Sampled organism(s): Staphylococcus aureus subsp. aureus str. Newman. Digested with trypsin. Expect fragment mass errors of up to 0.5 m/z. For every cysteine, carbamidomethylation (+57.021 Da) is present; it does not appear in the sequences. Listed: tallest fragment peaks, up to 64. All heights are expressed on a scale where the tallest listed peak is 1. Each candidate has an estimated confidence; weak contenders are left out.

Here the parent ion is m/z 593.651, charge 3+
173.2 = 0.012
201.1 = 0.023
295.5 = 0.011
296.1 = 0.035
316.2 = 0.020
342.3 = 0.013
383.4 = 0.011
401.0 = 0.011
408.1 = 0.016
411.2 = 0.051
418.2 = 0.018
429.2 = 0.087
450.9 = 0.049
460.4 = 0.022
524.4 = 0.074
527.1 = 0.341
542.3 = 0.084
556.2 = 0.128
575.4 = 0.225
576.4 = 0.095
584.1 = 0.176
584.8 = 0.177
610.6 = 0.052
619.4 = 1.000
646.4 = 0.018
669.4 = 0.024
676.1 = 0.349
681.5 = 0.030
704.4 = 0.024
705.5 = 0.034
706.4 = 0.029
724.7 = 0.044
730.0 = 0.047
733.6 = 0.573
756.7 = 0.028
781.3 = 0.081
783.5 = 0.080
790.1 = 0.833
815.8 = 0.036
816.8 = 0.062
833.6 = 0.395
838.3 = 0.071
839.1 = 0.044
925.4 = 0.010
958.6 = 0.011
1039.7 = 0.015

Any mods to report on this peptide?
No modification to report.

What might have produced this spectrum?
LSLDIPSNHRPVTSDK
Estimated confidence: 0.99

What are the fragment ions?
ion	m/z
y11++	619.4
y12++	676.1
y13++	733.6
y14++	790.1
y15++	833.6
y15+++	556.2
b2	201.1
b4	429.2
b5	542.3
b15++	816.8
b3-H2O	296.1
b5-H2O	524.4
y14+++ or y9++	527.1
y14-H2O++ or y14-NH3++	781.3

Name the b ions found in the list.
b2, b4, b5 and b15.